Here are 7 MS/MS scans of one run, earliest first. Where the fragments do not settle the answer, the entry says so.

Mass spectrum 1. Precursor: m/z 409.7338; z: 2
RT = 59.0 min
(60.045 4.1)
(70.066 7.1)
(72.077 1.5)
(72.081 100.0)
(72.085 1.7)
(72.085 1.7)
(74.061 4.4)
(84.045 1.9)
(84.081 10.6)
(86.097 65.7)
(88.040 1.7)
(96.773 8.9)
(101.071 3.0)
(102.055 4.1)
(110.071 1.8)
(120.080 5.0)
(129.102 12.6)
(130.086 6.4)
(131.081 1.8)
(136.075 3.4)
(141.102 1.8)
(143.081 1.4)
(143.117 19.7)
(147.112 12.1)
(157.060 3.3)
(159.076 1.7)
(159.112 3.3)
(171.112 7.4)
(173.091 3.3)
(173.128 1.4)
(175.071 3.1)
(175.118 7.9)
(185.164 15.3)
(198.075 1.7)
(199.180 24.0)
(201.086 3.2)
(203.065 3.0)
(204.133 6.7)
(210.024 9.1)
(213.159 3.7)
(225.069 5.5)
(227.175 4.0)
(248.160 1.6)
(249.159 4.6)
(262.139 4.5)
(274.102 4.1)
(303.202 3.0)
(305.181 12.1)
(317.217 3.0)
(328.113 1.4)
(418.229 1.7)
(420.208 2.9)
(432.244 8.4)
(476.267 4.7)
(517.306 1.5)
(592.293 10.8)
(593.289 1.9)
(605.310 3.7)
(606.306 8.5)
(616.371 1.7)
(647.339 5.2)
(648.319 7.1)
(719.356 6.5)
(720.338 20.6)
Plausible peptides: no reliable match

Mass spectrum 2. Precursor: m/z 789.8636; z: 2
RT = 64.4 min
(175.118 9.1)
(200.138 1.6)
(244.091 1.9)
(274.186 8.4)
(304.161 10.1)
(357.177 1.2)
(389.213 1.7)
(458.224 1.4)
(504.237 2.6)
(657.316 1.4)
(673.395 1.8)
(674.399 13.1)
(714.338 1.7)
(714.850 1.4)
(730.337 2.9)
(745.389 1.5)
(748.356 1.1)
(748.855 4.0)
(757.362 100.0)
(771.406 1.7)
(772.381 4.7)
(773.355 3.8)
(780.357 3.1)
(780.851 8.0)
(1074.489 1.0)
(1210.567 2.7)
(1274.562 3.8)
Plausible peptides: {"NLM(ox)ETSRPEAEER isolated at M+1": "more likely than not"}
Annotation: [(757.362, "precursor-CH4SO(2+)"), (304.161, "y2"), (175.118, "y1"), (780.851, "precursor-NH3(2+)"), (1274.562, "b11"), (780.357, "precursor-H2O(2+)"), (730.337, "y6"), (1210.567, "b11-CH4SO"), (504.237, "y4"), (200.138, "a2"), (1074.489, "b9")]

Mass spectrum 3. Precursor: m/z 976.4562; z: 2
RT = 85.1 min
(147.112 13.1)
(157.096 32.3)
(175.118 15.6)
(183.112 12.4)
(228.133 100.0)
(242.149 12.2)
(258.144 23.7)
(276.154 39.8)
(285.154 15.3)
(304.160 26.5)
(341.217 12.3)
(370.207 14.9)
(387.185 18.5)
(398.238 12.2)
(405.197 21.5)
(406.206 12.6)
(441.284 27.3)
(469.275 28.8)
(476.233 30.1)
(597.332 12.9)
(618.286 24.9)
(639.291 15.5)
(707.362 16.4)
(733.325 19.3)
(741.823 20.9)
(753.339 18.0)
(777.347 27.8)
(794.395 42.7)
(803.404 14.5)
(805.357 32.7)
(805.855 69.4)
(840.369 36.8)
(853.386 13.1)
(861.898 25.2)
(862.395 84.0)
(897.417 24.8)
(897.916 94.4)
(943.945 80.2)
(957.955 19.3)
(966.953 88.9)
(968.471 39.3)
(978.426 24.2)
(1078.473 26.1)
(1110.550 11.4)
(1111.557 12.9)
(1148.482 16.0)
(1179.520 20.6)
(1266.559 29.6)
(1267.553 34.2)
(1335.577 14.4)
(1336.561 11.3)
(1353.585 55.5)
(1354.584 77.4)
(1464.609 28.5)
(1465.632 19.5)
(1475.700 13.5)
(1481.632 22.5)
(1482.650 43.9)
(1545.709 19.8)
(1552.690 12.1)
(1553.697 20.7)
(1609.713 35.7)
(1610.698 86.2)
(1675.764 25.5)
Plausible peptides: {"SIEM(ox)GRDDLDGKPDQMK isolated at M+1": "less likely"}
Annotation: [(966.953, "precursor-H2O(2+)"), (943.945, "precursor-CH4SO(2+)"), (805.357, "b7"), (777.347, "a7"), (618.286, "y5"), (1148.482, "b10"), (803.404, "y7"), (147.112, "y1"), (406.206, "y3"), (183.112, "b2-H2O")]

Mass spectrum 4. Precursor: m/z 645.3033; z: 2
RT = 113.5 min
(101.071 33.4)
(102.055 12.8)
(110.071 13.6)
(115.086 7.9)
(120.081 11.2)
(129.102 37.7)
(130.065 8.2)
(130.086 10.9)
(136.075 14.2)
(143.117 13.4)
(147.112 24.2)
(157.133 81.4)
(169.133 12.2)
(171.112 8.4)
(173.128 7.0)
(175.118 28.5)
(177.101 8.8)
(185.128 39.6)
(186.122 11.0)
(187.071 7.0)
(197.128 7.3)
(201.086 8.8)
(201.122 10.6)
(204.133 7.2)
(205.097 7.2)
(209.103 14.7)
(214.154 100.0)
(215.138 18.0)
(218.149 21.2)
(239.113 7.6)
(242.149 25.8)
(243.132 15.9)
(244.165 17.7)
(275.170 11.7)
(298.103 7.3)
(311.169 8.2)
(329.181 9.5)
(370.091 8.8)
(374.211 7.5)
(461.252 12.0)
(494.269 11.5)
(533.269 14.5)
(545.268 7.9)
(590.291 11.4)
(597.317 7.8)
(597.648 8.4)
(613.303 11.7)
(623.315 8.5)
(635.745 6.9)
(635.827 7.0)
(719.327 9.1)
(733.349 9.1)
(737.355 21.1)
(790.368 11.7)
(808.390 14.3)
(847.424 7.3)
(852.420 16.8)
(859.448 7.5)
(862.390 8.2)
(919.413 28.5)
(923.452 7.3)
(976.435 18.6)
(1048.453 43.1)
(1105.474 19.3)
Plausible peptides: {"AIEGEAE(cam)WEAK": "less likely", "ALEGEAE(cam)WEAK": "less likely", "(cam)-AIEGEAEWEAK": "less likely"}
Annotation, assuming the first: [(157.133, "a2"), (185.128, "b2"), (129.102, "y1-H2O"), (919.413, "y7"), (147.112, "y1"), (218.149, "y2"), (1105.474, "y9"), (976.435, "y8"), (533.269, "y4"), (102.055, "imm. E"), (790.368, "y6"), (130.086, "y1-NH3"), (201.122, "y2-NH3"), (329.181, "y3-H2O"), (719.327, "y5")]

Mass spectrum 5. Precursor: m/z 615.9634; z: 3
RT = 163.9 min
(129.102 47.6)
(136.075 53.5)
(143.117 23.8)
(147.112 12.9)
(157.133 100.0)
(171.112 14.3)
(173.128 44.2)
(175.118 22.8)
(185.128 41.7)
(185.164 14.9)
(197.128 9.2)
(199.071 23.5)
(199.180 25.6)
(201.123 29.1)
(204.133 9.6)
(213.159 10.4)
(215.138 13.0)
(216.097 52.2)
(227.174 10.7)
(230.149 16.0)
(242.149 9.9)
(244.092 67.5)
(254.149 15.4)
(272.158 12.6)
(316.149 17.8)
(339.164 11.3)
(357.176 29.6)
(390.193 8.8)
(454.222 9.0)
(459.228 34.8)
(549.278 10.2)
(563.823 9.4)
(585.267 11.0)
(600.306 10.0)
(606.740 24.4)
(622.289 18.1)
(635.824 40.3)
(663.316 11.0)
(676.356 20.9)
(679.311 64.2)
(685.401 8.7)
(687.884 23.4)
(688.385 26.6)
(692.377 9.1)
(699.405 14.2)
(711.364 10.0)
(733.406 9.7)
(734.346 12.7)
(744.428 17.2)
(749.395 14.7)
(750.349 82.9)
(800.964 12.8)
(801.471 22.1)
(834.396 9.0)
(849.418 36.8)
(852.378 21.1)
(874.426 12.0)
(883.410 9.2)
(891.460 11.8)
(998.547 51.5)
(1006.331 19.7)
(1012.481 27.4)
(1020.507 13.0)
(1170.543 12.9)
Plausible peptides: {"RGGIEHEQFDPWAFR isolated at M+1": "less likely"}
Annotation: [(175.118, "y1"), (676.356, "y5"), (585.267, "b10(2+)"), (454.222, "b8(2+)"), (390.193, "b7(2+)")]

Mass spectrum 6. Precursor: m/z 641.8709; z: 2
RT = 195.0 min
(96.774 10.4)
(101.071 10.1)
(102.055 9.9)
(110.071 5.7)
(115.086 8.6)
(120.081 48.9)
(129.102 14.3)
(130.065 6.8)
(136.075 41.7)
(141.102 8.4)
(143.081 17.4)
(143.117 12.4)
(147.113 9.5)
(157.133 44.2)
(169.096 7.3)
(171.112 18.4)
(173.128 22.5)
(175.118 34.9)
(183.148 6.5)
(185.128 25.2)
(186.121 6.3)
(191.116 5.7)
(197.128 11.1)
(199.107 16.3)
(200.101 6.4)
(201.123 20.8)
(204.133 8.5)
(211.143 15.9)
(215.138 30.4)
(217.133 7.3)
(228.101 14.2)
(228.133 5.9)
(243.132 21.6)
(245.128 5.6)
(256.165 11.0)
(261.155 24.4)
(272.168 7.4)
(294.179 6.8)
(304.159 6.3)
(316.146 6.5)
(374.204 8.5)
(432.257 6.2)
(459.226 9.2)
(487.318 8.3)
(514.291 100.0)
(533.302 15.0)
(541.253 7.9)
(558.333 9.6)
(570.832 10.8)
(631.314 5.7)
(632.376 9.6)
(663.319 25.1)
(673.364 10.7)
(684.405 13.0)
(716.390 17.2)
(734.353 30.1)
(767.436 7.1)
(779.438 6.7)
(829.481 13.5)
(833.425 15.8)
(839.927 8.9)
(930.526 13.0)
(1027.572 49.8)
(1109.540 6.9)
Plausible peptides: {"AALPTIND(cam)LIGK": "less likely", "AALPTINDLIGK(cam)": "less likely"}
Annotation, assuming the first: [(514.291, "y9(2+)"), (1027.572, "y9"), (143.081, "b2"), (716.390, "y6"), (129.102, "y1-H2O"), (829.481, "y7"), (930.526, "y8"), (256.165, "b3"), (570.832, "y10(2+)"), (147.113, "y1"), (115.086, "a2"), (204.133, "y2"), (186.121, "y2-H2O")]

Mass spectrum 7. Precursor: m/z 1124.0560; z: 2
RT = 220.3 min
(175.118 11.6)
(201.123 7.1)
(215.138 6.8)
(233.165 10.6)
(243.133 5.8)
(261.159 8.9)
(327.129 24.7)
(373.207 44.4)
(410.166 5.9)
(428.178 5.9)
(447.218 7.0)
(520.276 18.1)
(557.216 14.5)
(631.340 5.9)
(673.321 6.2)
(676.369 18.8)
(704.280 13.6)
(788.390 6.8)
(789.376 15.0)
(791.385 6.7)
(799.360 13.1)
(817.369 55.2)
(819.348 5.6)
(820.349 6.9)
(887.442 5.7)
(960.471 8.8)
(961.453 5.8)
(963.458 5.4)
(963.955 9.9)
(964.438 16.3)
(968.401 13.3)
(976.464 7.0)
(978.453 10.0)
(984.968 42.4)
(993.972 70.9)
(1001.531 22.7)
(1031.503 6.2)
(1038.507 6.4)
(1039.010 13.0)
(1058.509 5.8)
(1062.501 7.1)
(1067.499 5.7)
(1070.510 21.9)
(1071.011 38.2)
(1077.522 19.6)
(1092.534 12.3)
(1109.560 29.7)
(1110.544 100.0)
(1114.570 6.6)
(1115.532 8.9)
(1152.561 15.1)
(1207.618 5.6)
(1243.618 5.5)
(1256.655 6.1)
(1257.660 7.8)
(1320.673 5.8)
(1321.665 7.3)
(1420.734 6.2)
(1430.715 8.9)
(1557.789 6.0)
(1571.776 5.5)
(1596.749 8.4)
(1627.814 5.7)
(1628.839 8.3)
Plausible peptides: {"SQM(ox)AAIAAELADAVVVTSDNPR isolated at M+2": "less likely", "LAADM(ox)RSQLSLNHSSERSAR isolated at M+2": "less likely", "SQ(deam)M(ox)AAIAAELADAVVVTSDNPR isolated at M+1": "less likely"}
Annotation, assuming the first: [(1071.011, "y21-NH3(2+)"), (1070.510, "y21-H2O(2+)"), (175.118, "y1"), (788.390, "y7"), (887.442, "y8"), (1627.814, "y16"), (1243.618, "y12")]

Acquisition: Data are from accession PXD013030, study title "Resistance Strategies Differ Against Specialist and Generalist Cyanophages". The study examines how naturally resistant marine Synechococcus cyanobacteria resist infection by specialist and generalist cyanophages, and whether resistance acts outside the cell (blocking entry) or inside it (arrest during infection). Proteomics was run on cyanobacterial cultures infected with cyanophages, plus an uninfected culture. Recorded for this sample: organism: Synechococcus; treatment: cyanophage infection. Enzymatic digestion was performed using trypsin. Fragmentation: HCD; instrument: Q Exactive.